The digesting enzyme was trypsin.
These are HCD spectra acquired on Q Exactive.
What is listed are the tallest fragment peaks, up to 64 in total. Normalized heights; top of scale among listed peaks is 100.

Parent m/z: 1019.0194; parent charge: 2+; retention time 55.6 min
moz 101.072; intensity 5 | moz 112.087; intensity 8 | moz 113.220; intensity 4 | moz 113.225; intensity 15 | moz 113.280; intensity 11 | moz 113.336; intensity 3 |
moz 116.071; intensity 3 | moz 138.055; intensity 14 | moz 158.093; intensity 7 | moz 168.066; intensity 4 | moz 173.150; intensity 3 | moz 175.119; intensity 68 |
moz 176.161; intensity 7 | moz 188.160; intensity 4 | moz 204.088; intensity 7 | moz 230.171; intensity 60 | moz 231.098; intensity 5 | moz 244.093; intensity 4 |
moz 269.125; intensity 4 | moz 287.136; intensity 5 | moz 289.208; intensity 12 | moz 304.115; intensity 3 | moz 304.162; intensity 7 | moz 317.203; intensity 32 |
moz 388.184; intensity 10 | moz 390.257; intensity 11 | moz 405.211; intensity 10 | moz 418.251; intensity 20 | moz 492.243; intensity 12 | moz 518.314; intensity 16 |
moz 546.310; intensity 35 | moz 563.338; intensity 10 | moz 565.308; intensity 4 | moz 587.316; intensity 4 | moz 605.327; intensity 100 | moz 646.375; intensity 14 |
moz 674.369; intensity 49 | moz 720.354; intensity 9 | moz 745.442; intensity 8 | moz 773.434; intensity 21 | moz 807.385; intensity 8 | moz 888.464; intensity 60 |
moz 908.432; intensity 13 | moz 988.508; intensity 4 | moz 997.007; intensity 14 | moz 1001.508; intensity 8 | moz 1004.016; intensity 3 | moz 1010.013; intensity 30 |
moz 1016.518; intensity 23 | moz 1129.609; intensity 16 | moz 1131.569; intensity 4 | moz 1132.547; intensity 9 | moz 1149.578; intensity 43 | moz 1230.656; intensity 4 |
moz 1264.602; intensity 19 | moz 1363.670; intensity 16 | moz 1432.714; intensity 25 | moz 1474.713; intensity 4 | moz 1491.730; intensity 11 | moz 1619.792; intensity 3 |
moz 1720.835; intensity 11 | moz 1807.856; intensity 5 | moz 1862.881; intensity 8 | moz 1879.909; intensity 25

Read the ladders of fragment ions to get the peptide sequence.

Precursor at m/z 1019.0194 and 2+, hence neutral mass 2036.024 Da.

y series, read from the C-terminus, beginning at water plus a proton (19.018):
y1 175.119: +156.101 = R
y2 304.162: +129.043 = E
y3 405.211: +101.049 = T
y4 492.243: +87.032 = S
y5 605.327: +113.084 = L/I
y6 720.354: +115.027 = D
y7 807.385: +87.031 = S
y8 908.432: +101.047 = T
y10 1149.578: +241.146 = possibly L/I + Q (order not shown)
y11 1264.602: +115.024 = D
y12 1363.670: +99.068 = V
y13 1491.730: +128.060 = Q
y14 1619.792: +128.062 = Q
y15 1720.835: +101.043 = T
Gap between the last y ion and the whole peptide (MH+): 316.20 = S with the terminal +229.16

b ions: N-terminus first, starting mass one proton (1.007):
b1 317.203: +316.196 = S with the terminal +229.16
b2 418.251: +101.048 = T
b3 546.310: +128.059 = Q
b4 674.369: +128.059 = Q
b5 773.434: +99.065 = V
b6 888.464: +115.030 = D
b7 1016.518: +128.054 = Q
b8 1129.609: +113.091 = L/I
b9 1230.656: +101.047 = T
b11 1432.714: +202.058 = possibly A + M, or D + S (order not shown)

(+229.16)-STQQVDQLTSDLSTER is the matched peptide, and its calculated mass is 2036.022 Da. The steps do not tell L from I, so the letters chosen there are not shown by the ladders.

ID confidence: 0.99
Peak assignments: 101.07 imm. Q, 112.09 imm. R-NH3, 158.09 y1-NH3, 175.12 y1, 230.17 intact tag, 231.10 int. TE, 244.09 int. DQ, 287.14 y2-NH3, 289.21 a1, 304.12 int. TSD, 304.16 y2, 317.20 b1, 388.18 y3-NH3, 390.26 a2, 405.21 y3, 418.25 b2, 492.24 y4, 518.31 a3, 546.31 b3, 587.32 y5-H2O, 605.33 y5, 646.38 a4, 674.37 b4, 720.35 y6, 745.44 a5, 773.43 b5, 807.39 y7, 888.46 b6, 908.43 y8, 1010.01 prec-H2O++, 1016.52 b7, 1129.61 b8, 1131.57 y10-H2O, 1132.55 y10-NH3, 1149.58 y10, 1230.66 b9, 1264.60 y11, 1363.67 y12, 1432.71 b11, 1474.71 y13-NH3, 1491.73 y13, 1619.79 y14, 1720.84 y15